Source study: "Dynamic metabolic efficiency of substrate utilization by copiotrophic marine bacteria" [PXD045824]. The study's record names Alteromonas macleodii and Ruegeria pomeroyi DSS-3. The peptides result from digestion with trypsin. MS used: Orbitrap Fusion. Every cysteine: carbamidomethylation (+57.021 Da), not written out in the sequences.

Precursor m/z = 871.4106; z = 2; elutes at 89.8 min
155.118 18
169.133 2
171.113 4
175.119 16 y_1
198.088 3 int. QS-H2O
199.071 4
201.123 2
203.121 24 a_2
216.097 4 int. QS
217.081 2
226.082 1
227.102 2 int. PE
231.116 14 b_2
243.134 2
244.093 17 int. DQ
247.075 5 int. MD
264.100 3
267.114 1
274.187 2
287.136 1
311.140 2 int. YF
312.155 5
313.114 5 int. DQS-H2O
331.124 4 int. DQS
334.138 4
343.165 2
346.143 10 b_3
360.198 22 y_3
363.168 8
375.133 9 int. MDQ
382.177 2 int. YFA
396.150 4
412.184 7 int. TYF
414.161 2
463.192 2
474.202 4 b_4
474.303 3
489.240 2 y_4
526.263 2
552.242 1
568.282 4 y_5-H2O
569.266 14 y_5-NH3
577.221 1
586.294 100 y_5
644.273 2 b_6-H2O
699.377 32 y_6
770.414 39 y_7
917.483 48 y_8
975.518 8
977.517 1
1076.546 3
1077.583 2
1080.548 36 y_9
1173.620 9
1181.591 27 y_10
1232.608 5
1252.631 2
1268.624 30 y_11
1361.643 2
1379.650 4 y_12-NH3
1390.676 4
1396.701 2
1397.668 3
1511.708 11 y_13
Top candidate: VMDQSTYFALPEGQR
How sure: 0.99
Modified residues: none
Elemental formula: C76H116N20O25S
Theoretical neutral mass: 1740.8141 Da
Error: -4.3 ppm
Protein match: Methylthioacryloyl-CoA hydratase (dmdD, Q5LLW6)
Residues: 130-144
Residues whose order the peaks leave open: V1-M2, G13-Q14